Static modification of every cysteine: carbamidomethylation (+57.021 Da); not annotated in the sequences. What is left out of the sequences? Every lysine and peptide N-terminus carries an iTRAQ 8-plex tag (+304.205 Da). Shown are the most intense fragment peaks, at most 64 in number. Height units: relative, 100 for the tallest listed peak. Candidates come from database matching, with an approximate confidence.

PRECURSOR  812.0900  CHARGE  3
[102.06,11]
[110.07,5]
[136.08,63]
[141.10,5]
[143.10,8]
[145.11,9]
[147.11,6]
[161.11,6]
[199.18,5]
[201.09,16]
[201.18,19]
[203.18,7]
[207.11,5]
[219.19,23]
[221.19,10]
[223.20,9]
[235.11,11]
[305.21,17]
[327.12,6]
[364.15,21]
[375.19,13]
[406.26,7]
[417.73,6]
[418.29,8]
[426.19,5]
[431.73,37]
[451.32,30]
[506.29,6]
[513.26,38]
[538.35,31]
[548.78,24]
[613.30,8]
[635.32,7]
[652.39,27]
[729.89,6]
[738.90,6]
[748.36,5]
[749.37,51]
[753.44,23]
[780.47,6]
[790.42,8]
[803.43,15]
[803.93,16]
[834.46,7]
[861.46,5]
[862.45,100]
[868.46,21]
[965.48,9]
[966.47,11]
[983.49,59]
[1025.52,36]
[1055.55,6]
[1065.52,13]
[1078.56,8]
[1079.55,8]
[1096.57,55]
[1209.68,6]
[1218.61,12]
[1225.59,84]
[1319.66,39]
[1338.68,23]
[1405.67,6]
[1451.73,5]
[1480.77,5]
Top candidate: SNENIYAQ[+0.9840]IIDDTNSK
P(correct): 70%
Interpreted peaks: 862.45: b5 | 1225.59: b8 | 136.08: immonium Y | 983.49: y6 | 749.37: b4 | 1025.52: b6 | 538.35: y2 | 451.32: y1 | 652.39: y3 | 1338.68: b9 | 753.44: y4 | 364.15: int(YAQ[+0.9840]) | 868.46: y5 | 305.21: whole tag | 201.09: int(AQ[+0.9840]) | 102.06: immonium E | 235.11: int(YA) | 966.47: y6-17 | 965.48: y6-18 | 1079.55: y7-17 | 834.46: a5 | 506.29: b2 | 207.11: int(YA-28)

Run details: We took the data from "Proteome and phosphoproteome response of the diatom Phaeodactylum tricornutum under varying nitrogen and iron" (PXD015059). The sample comes from Phaeodactylum tricornutum. Sample conditions: material: cells. Enzymatic digestion was performed using trypsin. Instrument for these spectra: LTQ Orbitrap Velos.